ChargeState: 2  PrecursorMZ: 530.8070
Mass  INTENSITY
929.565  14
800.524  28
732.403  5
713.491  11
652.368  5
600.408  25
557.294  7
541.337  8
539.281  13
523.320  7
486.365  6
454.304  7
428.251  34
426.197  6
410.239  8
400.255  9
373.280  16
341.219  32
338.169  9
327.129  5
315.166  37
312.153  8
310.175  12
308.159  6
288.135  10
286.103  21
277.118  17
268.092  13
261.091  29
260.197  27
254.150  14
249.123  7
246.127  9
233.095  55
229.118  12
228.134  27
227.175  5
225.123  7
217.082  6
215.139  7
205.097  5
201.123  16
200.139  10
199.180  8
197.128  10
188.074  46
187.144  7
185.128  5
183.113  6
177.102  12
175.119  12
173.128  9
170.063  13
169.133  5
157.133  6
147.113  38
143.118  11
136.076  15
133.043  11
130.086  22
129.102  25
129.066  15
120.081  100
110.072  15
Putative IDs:
1. MESINLIIK (confidence 99%)
Chemical formula: C47H85N11O14S; Matched intensity: 40%; Cleavages seen: 8 of 8; Measured neutral mass: 1059.599 Da; Order not fixed by the main ion series: none
Assignments: [(129.102, "y1-H2O"), (130.086, "y1-NH3"), (147.113, "y1"), (233.095, "a2"), (260.197, "y2"), (261.091, "b2"), (315.166, "int(SIN)"), (341.219, "int(INL)"), (373.280, "y3"), (428.251, "int(SINL)"), (454.304, "int(INLI)"), (486.365, "y4"), (600.408, "y5"), (713.491, "y6"), (800.524, "y7"), (929.565, "y8")]

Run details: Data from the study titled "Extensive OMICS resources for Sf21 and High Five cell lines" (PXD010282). Species listed for the study: Spodoptera frugiperda and Trichoplusia ni. Sample details: strain: Sf21; material: cells; extract: tryptic peptides, high pH reversed-phase prefractionated; method: MaxQuant Andromeda peak list, HCD FTMS. enzyme=trypsin. The software merged each recognised isotope cluster into one peak at charge 1.